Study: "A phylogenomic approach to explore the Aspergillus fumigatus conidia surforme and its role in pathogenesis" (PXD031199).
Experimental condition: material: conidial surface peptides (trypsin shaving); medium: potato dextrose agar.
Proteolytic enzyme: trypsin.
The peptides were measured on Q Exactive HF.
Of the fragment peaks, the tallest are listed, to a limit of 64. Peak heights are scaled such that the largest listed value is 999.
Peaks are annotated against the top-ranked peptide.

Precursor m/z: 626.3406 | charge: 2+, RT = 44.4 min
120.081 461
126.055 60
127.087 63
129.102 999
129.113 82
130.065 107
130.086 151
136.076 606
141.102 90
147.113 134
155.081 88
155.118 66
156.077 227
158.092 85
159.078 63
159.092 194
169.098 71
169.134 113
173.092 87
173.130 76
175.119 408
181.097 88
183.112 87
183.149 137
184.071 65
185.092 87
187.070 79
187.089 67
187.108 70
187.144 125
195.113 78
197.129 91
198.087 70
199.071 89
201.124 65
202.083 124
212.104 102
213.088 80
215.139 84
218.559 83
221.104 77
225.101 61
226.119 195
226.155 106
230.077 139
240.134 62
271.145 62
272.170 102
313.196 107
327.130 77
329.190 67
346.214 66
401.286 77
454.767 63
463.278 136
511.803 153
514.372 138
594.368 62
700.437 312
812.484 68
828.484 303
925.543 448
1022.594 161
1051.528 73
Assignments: imm(R) (129.113) | y1-NH3 (158.092) | y1 (175.119) | a2 (202.083) | b2 (230.077) | b3 (327.130) | y3 (401.286) | y8-NH3^2 (454.767) | y8^2 (463.278) | y9^2 (511.803) | y4 (514.372) | y6 (700.437) | y7 (828.484) | y8 (925.543) | y9 (1022.594)
Suggested sequence: NDPPQGEILIR - confident, 99%
Formula: C54H90N16O18 | Calculated monoisotopic mass: 1250.6619 Da | Bonds covered: 7 of 10 | Order not fixed by the main ion series: N1-D2, G6-E7